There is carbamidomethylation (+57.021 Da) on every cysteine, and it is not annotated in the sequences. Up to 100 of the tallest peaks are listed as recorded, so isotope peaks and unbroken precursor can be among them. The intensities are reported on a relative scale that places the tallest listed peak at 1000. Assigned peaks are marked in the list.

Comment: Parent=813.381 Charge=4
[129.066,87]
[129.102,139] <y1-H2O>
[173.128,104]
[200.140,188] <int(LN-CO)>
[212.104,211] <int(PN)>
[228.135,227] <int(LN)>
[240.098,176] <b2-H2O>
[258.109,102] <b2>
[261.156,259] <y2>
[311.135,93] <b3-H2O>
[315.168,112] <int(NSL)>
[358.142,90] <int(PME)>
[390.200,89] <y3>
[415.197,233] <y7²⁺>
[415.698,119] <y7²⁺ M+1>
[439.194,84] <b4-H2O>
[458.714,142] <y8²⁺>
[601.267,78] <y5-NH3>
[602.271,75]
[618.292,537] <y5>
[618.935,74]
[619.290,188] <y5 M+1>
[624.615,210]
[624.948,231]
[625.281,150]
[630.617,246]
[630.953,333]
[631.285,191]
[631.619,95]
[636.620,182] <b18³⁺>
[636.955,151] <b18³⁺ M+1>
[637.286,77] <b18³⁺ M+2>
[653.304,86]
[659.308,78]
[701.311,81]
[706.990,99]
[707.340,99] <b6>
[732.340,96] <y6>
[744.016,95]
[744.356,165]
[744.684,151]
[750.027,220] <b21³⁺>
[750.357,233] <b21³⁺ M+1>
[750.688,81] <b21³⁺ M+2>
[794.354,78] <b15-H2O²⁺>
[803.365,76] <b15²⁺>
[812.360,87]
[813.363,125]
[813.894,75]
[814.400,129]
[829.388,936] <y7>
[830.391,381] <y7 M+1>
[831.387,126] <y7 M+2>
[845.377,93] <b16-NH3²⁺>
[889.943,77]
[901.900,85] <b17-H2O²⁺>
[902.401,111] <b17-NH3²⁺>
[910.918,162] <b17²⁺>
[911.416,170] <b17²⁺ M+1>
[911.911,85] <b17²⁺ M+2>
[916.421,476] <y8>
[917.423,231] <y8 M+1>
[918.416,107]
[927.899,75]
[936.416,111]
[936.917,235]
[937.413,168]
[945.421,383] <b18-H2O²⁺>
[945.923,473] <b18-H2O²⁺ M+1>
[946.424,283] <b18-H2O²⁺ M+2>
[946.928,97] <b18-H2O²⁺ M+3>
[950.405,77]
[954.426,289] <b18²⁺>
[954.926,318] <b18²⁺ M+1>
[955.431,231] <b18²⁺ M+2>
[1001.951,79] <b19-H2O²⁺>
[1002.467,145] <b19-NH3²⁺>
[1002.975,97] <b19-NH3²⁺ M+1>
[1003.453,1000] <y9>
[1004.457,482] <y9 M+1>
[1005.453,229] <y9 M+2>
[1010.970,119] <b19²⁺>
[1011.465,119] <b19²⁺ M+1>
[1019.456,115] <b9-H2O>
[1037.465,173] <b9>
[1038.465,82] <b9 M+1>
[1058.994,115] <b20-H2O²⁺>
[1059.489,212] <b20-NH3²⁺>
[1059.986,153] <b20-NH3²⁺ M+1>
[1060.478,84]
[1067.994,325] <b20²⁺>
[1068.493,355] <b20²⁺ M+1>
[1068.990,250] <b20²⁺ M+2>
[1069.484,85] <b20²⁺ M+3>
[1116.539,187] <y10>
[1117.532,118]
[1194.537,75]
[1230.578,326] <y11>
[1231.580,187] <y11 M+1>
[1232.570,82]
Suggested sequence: EQAQIHNTDGPKN(deam)GNTNSLNLSSPNPMENK, strong, 85%; alternatively EQAQIHNTDGPKNGN(deam)TNSLNLSSPNPMENK, very weak, 15%
Elemental formula: C132H212N42O52S; Monoisotopic mass: 3249.4956 Da; Explained intensity: 77%; Backbone bonds with an ion: 15 of 29; Protein match: Trinucleotide repeat-containing gene 6B protein (TNRC6B, Q9UPQ9)

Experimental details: Origin (species): Homo sapiens. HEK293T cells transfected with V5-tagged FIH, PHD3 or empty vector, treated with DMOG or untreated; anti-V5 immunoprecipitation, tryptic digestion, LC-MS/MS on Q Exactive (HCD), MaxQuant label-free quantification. Recorded for this sample: strain: HEK293T; medium: DMEM with 10% fetal calf serum and 2 mM glutamine; method: Q Exactive, HCD, label-free. The digest was prepared with trypsin. Fragmentation was carried out by HCD.